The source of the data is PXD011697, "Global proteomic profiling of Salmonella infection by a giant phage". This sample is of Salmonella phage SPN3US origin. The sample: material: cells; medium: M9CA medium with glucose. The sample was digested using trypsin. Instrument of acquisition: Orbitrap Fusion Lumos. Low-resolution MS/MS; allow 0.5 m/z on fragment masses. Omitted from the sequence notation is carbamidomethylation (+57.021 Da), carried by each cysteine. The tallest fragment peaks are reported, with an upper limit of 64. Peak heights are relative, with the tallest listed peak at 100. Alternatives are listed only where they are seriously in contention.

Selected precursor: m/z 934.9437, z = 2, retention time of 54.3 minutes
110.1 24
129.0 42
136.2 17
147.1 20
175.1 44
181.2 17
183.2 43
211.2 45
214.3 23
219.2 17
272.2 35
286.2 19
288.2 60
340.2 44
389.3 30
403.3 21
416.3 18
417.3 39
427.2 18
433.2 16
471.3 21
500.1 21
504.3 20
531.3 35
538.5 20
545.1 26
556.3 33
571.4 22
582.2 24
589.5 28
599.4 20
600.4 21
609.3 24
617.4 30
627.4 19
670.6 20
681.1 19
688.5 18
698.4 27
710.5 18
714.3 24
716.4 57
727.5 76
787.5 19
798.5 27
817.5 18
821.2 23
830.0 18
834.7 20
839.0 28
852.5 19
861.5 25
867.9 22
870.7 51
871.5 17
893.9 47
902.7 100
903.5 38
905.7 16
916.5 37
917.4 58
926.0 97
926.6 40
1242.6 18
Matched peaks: {"175.1": "y1", "183.2": "a2", "211.2": "b2", "272.2": "y2", "340.2": "b3", "403.3": "y3", "427.2": "b4", "531.3": "y4", "556.3": "b5", "599.4": "a6", "609.3": "b6-H2O", "627.4": "b6", "710.5": "y6-NH3", "714.3": "b7", "727.5": "y6", "798.5": "y7", "830.0": "y15^2", "926.0": "prec-H2O^2", "1242.6": "y11"}
What it could be:
  [Delta:H(2)C(2)]-LAESEASNDQAPVQMPR, fairly high, 90%
Calculated monoisotopic mass: 1867.8734 Da; Precursor mass error: -0.3 ppm; Share of listed intensity explained: 34%; Observed mass: 1867.873 Da; Order not shown by the fragments: L1-A2, N8-Q10, P12-V13